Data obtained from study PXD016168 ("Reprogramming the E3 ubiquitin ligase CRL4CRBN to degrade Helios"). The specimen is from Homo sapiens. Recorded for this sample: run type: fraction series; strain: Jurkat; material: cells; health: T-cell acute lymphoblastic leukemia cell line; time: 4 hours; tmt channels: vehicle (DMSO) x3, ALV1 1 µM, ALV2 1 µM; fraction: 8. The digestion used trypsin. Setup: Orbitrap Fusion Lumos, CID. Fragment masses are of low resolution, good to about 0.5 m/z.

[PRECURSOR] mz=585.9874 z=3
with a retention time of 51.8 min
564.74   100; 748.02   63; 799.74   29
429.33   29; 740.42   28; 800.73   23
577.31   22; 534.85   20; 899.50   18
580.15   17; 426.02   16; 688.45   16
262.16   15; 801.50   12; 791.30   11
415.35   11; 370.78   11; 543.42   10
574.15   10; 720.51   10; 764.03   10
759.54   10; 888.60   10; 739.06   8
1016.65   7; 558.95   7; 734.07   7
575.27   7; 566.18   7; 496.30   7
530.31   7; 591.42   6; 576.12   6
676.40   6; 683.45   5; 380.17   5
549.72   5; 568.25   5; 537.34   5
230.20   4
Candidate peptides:
- (tmt)-M(ox)LVVAEQPLHAM(ox)R	99%
Mods: a TMT 6/10/11-plex tag on the N-terminus, oxidation on M1 and oxidation on M12
Calculated mass: 1754.9374 Da
Error: +1.7 ppm
Cleavages seen: 6 of 12
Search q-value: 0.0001
Protein match: E3 ubiquitin-protein ligase UBR5 (UBR5, O95071)
Fragment annotation: 370.78 = y6(2+), 530.31 = y4, 534.85 = y9(2+), 580.15 = p-18(3+), 688.45 = b4, 740.42 = y6, 759.54 = b5, 791.30 = b12(2+), 888.60 = b6, 1016.65 = b7